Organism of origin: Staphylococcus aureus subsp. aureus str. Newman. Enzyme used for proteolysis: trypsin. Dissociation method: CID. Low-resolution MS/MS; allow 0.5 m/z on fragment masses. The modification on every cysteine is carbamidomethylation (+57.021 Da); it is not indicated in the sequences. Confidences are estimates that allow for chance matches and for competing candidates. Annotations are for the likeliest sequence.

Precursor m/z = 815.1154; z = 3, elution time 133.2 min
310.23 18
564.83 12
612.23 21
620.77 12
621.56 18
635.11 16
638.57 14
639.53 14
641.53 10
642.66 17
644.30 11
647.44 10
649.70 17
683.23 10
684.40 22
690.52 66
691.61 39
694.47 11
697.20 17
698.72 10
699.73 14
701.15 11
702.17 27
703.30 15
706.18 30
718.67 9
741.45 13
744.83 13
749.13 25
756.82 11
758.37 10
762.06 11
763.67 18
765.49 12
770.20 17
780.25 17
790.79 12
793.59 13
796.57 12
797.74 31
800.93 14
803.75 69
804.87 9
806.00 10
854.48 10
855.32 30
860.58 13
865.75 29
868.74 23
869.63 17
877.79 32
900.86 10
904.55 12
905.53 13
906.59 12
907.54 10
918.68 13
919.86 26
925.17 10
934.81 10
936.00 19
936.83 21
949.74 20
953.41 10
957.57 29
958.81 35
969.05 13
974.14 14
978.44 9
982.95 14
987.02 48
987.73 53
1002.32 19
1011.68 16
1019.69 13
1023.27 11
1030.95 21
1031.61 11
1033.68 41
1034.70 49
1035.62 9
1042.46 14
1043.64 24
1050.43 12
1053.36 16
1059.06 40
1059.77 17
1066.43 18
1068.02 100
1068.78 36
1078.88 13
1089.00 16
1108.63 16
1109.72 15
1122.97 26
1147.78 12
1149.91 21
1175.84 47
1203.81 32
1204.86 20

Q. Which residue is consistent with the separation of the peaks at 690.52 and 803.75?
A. Gap 113.23: leucine or isoleucine (L/I), residue mass 113.08.

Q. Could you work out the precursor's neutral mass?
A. Result 2442.324 Da; calc: (m/z − 1.00728) × 3.

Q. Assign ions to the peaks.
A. 690.52 = y6, 803.75 = y7, 918.68 = y8, 1033.68 = y9, 1203.81 = y11, 854.48 = y16 2+, 793.59 = b8, 649.70 = b13 2+, 706.18 = b14 2+, 763.67 = b15 2+, 877.79 = b17 2+, 982.95 = b19 2+, 310.23 = y2 or b3, 1068.02 = y20 2+ or b21 2+, 691.61 = y6 isotope, 804.87 = y7 isotope, 1204.86 = y11 isotope

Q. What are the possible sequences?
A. AHTITIVGLGNYGIDDLPLGIYK
Posterior probability: 99%
Could also be: -

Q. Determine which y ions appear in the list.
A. y6, y7, y8, y9, y11 and y16.

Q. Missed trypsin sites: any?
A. None were missed.